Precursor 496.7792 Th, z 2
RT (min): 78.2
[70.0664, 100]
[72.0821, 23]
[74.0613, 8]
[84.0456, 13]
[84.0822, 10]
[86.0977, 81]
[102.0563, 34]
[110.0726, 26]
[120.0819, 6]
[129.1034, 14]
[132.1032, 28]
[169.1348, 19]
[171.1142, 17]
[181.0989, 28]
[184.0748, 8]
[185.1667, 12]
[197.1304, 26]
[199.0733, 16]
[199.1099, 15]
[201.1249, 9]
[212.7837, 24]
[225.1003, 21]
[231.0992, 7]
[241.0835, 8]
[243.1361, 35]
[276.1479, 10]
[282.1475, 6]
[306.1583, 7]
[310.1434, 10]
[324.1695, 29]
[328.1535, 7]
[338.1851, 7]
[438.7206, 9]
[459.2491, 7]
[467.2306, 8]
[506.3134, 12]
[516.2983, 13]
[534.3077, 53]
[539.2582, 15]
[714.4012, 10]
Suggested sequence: HSVPLPTEL
Confidence: confident, 99%
Modifications: none; Bond coverage: 4 of 8; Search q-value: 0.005; Order taken from the database: H1-S2, P4-L5, P6-E8
Interpreted peaks: 70.07 imm. P; 86.10 imm. L/I; 534.31 b5; 243.14 y2-H2O; 102.06 imm. E; 324.17 b3; 132.10 y1; 181.10 internal PT-H2O; 110.07 imm. H; 197.13 internal VP; 72.08 imm. V; 225.10 b2; 169.13 internal VP-CO; 171.11 internal PT-CO; 199.11 internal PT; 84.05 imm. E-H2O; 516.30 b5-H2O; 506.31 a5; 310.14 internal PTE-H2O; 714.40 b7-H2O; 74.06 imm. T; 459.25 y4; 231.10 internal TE; 306.16 b3-H2O; 328.15 internal PTE

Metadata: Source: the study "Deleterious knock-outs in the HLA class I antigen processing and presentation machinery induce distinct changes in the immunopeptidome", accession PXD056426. Taxon: Homo sapiens. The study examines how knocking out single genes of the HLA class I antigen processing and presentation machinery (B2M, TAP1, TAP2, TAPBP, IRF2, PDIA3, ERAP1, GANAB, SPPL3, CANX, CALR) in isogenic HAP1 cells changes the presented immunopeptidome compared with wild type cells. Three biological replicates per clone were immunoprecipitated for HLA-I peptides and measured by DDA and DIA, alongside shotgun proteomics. Measurement was carried out with no protease digestion. Instrument and fragmentation method: Q Exactive HF, HCD.